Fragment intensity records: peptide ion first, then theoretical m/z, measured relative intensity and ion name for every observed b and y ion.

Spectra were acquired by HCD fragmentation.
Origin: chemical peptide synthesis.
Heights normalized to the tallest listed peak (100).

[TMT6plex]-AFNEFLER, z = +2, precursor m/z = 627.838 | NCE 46
175.119 [100.0] (y1)
301.207 [50.0] (b1)
304.162 [10.0] (y2)
417.246 [9.0] (y3)
448.276 [37.0] (b2)
562.319 [64.0] (b3)
564.314 [19.0] (y4)
691.361 [93.0] (b4)
693.357 [5.0] (y5)
807.400 [4.0] (y6)
838.430 [16.0] (b5)
954.468 [5.0] (y7)

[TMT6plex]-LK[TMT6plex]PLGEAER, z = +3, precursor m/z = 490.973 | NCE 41
175.119 [100.0] (y1)
304.162 [5.0] (y2)
343.254 [37.0] (b1)
350.760 [48.0] (b2²⁺)
375.199 [37.0] (y3)
386.203 [2.0] (y7²⁺)
399.286 [4.0] (b3²⁺)
455.828 [18.0] (b4²⁺)
484.339 [37.0] (b5²⁺)
504.241 [4.0] (y4)
548.860 [100.0] (b6²⁺)
561.263 [23.0] (y5)
564.832 [33.0] (y8²⁺)
584.379 [27.0] (b7²⁺)
648.900 [19.0] (b8²⁺)
674.347 [13.0] (y6)
700.512 [6.0] (b2)
771.400 [79.0] (y7)
1096.713 [2.0] (b6)

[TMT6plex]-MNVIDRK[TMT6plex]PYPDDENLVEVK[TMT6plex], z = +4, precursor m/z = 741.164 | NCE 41
361.211 [10.0] (b1)
376.276 [92.0] (y1)
439.269 [4.0] (b7³⁺)
475.254 [14.0] (b2)
475.344 [69.0] (y2)
479.771 [6.0] (b6²⁺)
525.974 [4.0] (b9³⁺)
558.325 [2.0] (b10³⁺)
574.322 [17.0] (b3)
596.667 [45.0] (b11³⁺)
604.387 [100.0] (y3)
635.010 [82.0] (b12³⁺)
658.400 [7.0] (b7²⁺)
678.024 [23.0] (b13³⁺)
687.406 [7.0] (b4)
703.455 [49.0] (y4)
706.926 [1.0] (b8²⁺)
716.038 [59.0] (b14³⁺)
720.740 [1.0] (y14³⁺)
753.733 [7.0] (b15³⁺)
786.756 [1.0] (b16³⁺)
788.458 [11.0] (b9²⁺)
802.433 [29.0] (b5)
816.539 [3.0] (y5)
836.984 [1.0] (b10²⁺)
894.498 [19.0] (b11²⁺)
930.582 [3.0] (y6)
952.011 [34.0] (b12²⁺)
958.534 [5.0] (b6)
1016.532 [11.0] (b13²⁺)
1073.554 [31.0] (b14²⁺)
1130.096 [2.0] (b15²⁺)
1174.652 [2.0] (y8)

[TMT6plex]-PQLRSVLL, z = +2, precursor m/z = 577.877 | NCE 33
132.102 [5.0] (y1)
245.186 [20.0] (y2)
344.254 [3.0] (y3)
362.737 [3.0] (b4²⁺)
406.253 [27.0] (b5²⁺)
455.787 [63.0] (b6²⁺)
512.329 [100.0] (b7²⁺)
724.467 [2.0] (b4)
811.499 [7.0] (b5)
910.567 [21.0] (b6)
1023.651 [5.0] (b7)